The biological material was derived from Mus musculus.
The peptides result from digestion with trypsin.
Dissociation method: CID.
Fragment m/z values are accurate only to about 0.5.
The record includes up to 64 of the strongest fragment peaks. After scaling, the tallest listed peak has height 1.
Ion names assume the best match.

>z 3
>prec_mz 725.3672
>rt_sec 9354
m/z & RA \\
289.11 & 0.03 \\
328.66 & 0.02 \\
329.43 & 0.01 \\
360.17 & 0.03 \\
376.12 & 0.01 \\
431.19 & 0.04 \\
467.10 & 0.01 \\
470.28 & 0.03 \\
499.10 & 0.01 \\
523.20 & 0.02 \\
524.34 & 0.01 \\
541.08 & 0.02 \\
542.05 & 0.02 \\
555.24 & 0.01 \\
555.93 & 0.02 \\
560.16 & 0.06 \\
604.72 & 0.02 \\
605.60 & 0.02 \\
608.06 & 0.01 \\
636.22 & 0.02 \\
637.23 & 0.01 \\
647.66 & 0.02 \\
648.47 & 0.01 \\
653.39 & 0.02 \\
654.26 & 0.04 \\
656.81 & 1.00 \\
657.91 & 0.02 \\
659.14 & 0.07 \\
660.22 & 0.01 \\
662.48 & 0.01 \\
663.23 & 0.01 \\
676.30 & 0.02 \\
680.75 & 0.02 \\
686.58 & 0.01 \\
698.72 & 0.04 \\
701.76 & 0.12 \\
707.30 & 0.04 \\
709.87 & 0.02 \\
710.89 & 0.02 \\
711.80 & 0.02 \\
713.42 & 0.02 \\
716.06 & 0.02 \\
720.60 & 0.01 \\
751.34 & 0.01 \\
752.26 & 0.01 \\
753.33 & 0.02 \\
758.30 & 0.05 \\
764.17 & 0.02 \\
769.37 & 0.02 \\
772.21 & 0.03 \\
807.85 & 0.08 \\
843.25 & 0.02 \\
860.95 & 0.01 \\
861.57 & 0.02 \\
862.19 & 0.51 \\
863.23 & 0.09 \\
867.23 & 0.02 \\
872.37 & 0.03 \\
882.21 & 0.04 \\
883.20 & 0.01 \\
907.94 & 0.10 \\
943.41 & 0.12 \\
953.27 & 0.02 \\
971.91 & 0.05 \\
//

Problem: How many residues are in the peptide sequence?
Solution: The peptide is 19 residues long.

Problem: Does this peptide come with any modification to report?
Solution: Yes, as follows: a TMT 6/10/11-plex tag on the N-terminus and phosphorylation on S3.

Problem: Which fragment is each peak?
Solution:
y3 +GGR 289.11
y4 +A 360.17
y5 +A 431.19
y6 +E 560.16
y7 +V 659.14
y8 +L 772.21
y9 +A 843.25
y13++ 656.81
b6 862.19
b11++ 701.76
b12++ +L 758.30
b13++ +V 807.85
b14++ +E 872.37
b15++ +A 907.94
b16++ +A 943.41
b17++ +G 971.91
b6-H3PO4 764.17
y7 iso1 660.22
b6 iso1 863.23

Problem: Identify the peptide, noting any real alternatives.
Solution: [+229.1629]-PAS[+79.9663]PAEPPFQALVEAAGGR (0.99)